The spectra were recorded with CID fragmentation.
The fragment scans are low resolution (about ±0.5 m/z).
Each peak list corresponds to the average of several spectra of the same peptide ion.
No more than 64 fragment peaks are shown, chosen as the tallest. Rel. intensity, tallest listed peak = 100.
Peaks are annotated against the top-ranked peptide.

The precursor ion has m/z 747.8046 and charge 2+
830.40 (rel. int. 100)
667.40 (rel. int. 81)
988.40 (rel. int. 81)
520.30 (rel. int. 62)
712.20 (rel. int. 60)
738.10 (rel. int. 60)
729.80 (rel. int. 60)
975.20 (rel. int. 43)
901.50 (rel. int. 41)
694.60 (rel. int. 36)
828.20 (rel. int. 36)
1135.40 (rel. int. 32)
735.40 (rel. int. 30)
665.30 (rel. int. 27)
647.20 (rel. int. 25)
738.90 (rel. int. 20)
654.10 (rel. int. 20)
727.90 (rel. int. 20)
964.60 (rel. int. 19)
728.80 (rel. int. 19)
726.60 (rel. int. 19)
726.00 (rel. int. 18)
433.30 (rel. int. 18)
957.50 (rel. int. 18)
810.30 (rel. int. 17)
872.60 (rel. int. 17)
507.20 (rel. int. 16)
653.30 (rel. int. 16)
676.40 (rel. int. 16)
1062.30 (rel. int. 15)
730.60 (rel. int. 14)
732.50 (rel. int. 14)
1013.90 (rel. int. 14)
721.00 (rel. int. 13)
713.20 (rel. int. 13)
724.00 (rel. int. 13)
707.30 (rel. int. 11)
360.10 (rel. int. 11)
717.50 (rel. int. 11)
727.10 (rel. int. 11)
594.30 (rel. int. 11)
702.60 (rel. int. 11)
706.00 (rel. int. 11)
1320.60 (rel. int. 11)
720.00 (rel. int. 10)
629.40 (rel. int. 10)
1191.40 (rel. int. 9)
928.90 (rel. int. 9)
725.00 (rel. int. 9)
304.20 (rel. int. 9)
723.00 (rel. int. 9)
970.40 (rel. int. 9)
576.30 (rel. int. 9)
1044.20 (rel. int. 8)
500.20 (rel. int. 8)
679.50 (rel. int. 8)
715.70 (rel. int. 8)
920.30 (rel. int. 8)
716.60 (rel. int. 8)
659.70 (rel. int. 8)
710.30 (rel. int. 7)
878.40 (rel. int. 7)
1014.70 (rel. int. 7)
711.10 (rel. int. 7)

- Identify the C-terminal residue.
  Arginine, R.

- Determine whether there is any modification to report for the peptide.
  No reportable modification.

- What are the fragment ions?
  304.20 (y2) | 433.30 (y3) | 520.30 (y4) | 667.40 (y5) | 830.40 (y6) | 901.50 (y7) | 988.40 (y8) | 1135.40 (y9) | 360.10 (b3) | 507.20 (b4) | 594.30 (b5) | 665.30 (b6) | 828.20 (b7) | 975.20 (b8) | 1062.30 (b9) | 1191.40 (b10) | 1320.60 (b11) | 970.40 (y8-H2O) | 576.30 (b5-H2O) | 647.20 (b6-H2O) | 810.30 (b7-H2O) | 957.50 (b8-H2O)

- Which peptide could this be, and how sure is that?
  DDEFSAYFSEER, 99%

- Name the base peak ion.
  m/z 830.40 is assigned as y6, that is, the last 6 residues (YFSEER), charge 1+.

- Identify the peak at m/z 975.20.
  The ion at m/z 975.20 is b8, corresponding to the first 8 residues (DDEFSAYF), charge 1+.